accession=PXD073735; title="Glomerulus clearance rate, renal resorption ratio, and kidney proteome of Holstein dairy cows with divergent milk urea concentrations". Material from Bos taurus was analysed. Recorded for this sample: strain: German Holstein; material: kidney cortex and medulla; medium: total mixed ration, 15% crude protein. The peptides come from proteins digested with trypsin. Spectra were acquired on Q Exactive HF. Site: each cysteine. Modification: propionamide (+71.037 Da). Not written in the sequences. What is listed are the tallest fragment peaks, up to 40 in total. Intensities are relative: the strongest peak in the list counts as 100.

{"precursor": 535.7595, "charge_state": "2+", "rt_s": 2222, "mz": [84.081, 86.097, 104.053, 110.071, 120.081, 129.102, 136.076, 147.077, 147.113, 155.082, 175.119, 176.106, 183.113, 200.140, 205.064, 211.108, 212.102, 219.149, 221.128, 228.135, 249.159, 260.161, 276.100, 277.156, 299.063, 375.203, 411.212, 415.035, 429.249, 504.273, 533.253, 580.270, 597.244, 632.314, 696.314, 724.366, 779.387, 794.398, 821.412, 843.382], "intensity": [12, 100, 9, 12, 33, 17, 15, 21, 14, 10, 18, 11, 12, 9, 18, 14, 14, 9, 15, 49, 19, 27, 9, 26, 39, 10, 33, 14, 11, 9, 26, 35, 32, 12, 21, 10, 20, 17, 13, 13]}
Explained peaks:
* 86.097 = immonium L/I
* 104.053 = immonium M
* 120.081 = immonium F
* 175.119 = y1
* 200.140 = a2
* 211.108 = b2-17
* 228.135 = b2
* 375.203 = b3
* 533.253 = y4-64
* 597.244 = y4
* 632.314 = y5-64
* 696.314 = y5
* 779.387 = y6-64
* 843.382 = y6
Best hit: LNFVTCM(ox)R (confident)
Mass error: -0.4 ppm; Matched intensity: 45%; Backbone bonds with an ion: 4 of 7; Measured neutral mass: 1069.504 Da